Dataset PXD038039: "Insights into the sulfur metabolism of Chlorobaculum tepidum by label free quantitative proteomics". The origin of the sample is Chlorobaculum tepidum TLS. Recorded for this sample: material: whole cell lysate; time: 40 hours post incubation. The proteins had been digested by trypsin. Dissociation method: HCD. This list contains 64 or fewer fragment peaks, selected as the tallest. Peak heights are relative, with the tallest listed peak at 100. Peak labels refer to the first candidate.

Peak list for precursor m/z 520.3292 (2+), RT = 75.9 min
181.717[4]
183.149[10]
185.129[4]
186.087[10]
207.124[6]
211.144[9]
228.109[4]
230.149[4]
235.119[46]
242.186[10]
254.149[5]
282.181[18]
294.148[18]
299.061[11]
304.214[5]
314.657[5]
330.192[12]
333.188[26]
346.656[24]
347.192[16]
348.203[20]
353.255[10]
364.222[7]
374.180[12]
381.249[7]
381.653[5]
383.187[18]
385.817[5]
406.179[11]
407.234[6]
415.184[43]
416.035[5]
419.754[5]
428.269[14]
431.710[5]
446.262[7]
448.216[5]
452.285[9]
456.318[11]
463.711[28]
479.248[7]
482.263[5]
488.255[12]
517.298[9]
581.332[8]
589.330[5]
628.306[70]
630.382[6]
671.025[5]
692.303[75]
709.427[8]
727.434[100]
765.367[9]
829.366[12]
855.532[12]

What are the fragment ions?
727.434 is y7 | 282.181 is PLA internal | 347.192 is y3 | 428.269 is y8(2+) | 855.532 is y8 | 452.285 is PLAVA internal | 517.298 is y5 | 709.427 is y7-H2O | 581.332 is PLAVAE internal | 446.262 is y4 | 364.222 is y7(2+) | 381.249 is PLAV internal | 630.382 is y6 | 419.754 is y8-NH3(2+) | 185.129 is b2

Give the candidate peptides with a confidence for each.
1. ALKPLAVAEK (confident)

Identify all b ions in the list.
b2.

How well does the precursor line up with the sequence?
Since the calculated m/z is 520.3291, the error works out to +0.1 ppm.

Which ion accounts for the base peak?
The m/z 727.434 peak is y7, meaning the last 7 residues (PLAVAEK), charge 1+.

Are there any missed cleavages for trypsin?
There are none.